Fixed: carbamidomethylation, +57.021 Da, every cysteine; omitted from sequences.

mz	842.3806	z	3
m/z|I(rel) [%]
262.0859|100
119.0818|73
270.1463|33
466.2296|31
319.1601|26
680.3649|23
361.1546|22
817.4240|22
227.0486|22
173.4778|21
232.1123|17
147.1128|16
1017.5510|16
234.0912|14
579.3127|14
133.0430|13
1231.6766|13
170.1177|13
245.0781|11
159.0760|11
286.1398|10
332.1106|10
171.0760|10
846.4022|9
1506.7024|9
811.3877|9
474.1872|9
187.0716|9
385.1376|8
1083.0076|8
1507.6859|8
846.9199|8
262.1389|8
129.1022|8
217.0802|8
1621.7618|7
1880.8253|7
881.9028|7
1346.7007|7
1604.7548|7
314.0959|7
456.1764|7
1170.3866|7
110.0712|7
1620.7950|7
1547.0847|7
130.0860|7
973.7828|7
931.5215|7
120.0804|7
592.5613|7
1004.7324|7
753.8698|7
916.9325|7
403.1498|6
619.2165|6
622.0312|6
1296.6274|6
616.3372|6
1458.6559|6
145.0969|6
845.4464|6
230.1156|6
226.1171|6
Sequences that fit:
* TCVADESAANCDK(hib)SLHTLFGDK - 0.90
PTMs: hydroxyisobutyrylation on K13
Elemental formula: C104H165N29O40S2
Precursor mass error: -0.4 ppm
Bond coverage: 15 of 21
From protein: Albumin (Alb, P07724)
Organism: Mus musculus
Measured neutral mass: 2524.120 Da
Peak assignments: imm(H) = 110.07, imm(F) = 120.08, y1-H2O+ = 129.10, y1-NH3+ = 130.09, imm(C(cam)) = 133.04, y1+ = 147.11, internal SA = 159.08, internal AD = 187.07, internal ES = 217.08, internal SAA = 230.12, a2+ = 234.09, internal DE = 245.08, b2+ = 262.09, y2+ = 262.14, internal VAD = 286.14, internal DES-H2O = 314.10, y3+ = 319.16, internal DES = 332.11, b3+ = 361.15, internal ADES = 403.15, y4+ = 466.23, y5+ = 579.31, y10++ = 616.34, y6+ = 680.36, y12++ = 753.87, y7+ = 817.42, y14++ = 846.40, y16-NH3++ = 916.93, y9+ = 1017.55, y19++ = 1083.01, y10+ = 1231.68, y11+ = 1346.70, y12+ = 1506.70, y13+ = 1620.80

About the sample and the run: The sample was sourced from Mus musculus. Proteolytic enzyme: trypsin. Run on Q Exactive Plus, fragmented with HCD.